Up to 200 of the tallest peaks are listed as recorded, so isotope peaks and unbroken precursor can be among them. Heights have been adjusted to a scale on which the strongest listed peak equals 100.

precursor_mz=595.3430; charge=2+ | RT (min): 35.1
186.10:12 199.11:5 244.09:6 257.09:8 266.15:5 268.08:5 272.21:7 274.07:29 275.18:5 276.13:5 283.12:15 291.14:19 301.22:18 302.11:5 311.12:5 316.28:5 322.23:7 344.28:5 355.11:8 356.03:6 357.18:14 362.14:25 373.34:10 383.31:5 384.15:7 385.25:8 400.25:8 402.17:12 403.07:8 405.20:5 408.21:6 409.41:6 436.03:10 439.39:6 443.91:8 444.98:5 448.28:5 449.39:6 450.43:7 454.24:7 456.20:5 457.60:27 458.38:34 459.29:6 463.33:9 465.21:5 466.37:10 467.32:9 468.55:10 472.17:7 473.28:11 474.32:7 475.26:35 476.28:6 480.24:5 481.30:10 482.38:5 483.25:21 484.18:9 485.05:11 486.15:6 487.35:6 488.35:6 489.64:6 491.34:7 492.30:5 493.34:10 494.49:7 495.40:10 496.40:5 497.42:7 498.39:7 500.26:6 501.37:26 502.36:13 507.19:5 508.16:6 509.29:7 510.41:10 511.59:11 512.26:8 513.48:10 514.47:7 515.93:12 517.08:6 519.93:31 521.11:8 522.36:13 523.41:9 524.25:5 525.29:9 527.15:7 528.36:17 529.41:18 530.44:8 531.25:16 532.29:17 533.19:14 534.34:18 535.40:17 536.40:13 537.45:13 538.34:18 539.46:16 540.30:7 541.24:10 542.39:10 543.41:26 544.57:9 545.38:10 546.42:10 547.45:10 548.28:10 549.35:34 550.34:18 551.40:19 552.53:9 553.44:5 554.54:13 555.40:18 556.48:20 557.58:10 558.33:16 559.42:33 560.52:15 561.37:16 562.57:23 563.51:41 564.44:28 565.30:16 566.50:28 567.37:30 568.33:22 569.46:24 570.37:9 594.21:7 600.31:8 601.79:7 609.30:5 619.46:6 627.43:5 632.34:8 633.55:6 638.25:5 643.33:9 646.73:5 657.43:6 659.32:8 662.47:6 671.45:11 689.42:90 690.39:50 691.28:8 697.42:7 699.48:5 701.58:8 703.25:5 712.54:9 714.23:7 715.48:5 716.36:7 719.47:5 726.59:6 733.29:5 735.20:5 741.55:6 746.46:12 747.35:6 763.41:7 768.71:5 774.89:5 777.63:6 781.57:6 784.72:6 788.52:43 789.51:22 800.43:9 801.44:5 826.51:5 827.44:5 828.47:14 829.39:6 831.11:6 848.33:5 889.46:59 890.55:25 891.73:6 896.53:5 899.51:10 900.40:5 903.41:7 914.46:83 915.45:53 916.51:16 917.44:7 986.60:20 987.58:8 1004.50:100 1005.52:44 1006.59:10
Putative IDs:
#1 GKDTVTLLASGK, probability 99%
PTMs: none | Error: +0.0 ppm | Bonds covered: 7 of 11 | Neutral mass: 1188.671 Da
Explained peaks: {"291.14": "y3 +SGK", "362.14": "y4 +A", "475.26": "y5 +L", "689.42": "y7 +TL", "788.52": "y8 +V", "889.46": "y9 +T", "1004.50": "y10 +D", "186.10": "b2 +GK", "301.22": "b3 +D", "402.17": "b4 +T", "501.37": "b5 +V", "828.47": "b8 +TLL", "899.51": "b9 +A", "274.07": "y3-NH3", "283.12": "b3-H2O", "384.15": "b4-H2O", "483.25": "b5-H2O", "473.28": "a5", "476.28": "y5 isotope", "690.39": "y7 isotope", "789.51": "y8 isotope", "829.39": "b8 isotope", "890.55": "y9 isotope", "900.40": "b9 isotope", "1005.52": "y10 isotope"}

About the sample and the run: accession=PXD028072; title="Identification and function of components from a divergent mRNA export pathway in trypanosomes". Species: Trypanosoma cruzi Dm28c. Sample details: strain: Dm28c; genotype: wild type. The proteins underwent trypsin digestion. Instrument for these spectra: LTQ Orbitrap XL ETD. Low-resolution MS/MS; allow 0.5 m/z on fragment masses.